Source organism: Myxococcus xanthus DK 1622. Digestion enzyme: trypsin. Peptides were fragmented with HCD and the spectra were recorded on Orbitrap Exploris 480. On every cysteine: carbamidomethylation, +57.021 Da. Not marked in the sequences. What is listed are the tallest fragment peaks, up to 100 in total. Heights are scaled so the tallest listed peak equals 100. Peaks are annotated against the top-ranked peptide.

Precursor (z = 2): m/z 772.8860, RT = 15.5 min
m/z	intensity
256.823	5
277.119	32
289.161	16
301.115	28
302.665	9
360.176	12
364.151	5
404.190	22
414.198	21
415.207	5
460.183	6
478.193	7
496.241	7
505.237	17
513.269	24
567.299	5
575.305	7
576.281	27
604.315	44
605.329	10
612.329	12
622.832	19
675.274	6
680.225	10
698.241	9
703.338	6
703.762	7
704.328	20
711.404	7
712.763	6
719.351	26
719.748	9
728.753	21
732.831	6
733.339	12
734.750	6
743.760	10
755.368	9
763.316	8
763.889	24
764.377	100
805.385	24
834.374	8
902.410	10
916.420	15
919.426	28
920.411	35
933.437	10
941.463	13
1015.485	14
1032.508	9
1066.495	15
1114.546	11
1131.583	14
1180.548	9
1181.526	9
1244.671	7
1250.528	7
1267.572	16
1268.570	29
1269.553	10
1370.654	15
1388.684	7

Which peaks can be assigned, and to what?
301.115 is b3; 414.198 is b4; 496.241 is b5-17; 513.269 is b5; 604.315 is y5; 612.329 is b6; 622.832 is y11^2+; 711.404 is b7; 719.351 is y6; 763.889 is precursor-18^2+; 764.377 is precursor-17^2+; 834.374 is y7; 916.420 is y8-17; 933.437 is y8; 941.463 is b9; 1015.485 is y9-17; 1032.508 is y9; 1114.546 is y10-17; 1131.583 is y10; 1244.671 is y11; 1370.654 is b13

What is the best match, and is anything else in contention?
{"NGEIVVVDDSGRER": "99%"}

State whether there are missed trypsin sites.
Yes: after R12 (1 in all).

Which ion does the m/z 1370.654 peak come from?
The signal at m/z 1370.654 is annotated b13: the first 13 residues (NGEIVVVDDSGRE), charge 1+.

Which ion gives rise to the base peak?
m/z 764.377 is due to precursor-17^2+, that is, the whole peptide after loss of ammonia.